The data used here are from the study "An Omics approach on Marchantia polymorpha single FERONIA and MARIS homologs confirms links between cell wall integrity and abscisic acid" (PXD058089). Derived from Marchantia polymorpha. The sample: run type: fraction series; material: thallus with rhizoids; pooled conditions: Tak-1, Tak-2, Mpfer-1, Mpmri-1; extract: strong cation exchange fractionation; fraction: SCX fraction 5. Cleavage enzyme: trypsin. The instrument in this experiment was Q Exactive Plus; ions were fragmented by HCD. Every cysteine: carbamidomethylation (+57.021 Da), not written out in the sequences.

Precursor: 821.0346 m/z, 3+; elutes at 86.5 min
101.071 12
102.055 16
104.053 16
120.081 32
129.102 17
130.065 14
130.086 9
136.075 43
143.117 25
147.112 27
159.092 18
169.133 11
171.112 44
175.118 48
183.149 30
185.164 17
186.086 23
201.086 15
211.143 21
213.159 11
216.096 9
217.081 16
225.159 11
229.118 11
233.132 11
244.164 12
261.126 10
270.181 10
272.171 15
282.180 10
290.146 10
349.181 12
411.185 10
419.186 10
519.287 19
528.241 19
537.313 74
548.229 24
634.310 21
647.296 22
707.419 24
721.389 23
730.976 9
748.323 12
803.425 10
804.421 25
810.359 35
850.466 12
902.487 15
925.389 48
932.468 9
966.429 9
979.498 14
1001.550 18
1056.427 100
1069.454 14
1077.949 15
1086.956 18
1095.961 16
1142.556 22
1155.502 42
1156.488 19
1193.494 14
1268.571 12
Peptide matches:
#1 GQQDVGYTESGALVMDYVEEDR (0.99)
Theoretical neutral mass: 2460.0751 Da
Bonds covered: 13 of 21
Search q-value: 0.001
Ion assignments: immonium Q 101.071, immonium E 102.055, immonium M 104.053, immonium Y 136.075, y1 175.118, b2 186.086, int(SGA) 216.096, y2 290.146, y3 419.186, b5 528.241, y4 548.229, y5 647.296, b7 748.323, y6 810.359, y7 925.389, y8 1056.427, y9 1155.502, b12 1193.494, y10 1268.571